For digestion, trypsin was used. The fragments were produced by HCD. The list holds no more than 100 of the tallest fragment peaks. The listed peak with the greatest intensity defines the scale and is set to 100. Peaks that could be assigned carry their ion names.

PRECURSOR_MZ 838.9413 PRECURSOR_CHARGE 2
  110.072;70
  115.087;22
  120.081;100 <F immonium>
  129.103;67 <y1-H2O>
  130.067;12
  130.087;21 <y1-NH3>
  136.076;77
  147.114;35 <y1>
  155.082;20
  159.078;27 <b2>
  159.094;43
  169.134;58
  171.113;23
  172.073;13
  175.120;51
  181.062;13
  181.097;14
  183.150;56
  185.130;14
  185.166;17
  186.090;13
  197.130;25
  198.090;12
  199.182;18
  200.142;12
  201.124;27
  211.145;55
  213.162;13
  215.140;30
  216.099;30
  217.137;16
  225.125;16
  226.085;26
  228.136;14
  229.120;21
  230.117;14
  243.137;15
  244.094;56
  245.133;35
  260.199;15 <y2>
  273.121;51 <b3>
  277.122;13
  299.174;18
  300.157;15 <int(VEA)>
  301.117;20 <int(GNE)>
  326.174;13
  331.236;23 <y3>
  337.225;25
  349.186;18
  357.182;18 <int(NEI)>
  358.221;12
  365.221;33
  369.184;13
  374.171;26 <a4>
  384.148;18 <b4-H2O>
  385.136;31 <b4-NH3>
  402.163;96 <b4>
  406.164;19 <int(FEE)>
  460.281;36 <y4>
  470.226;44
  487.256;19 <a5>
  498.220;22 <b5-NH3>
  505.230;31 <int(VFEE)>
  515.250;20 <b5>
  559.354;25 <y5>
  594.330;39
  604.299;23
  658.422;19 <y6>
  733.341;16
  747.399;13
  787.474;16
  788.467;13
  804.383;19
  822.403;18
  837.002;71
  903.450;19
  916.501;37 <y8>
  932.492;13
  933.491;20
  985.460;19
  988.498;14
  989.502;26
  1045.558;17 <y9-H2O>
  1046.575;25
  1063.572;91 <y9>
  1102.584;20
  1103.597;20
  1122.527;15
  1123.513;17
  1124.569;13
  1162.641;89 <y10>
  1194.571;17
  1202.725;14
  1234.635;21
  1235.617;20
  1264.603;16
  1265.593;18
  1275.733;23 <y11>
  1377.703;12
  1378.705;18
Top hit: TGNEIVFEEVVEALK (high)
Formula: C75H121N17O26
Intensity explained: 37%
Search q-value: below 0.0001
Measured neutral mass: 1675.868 Da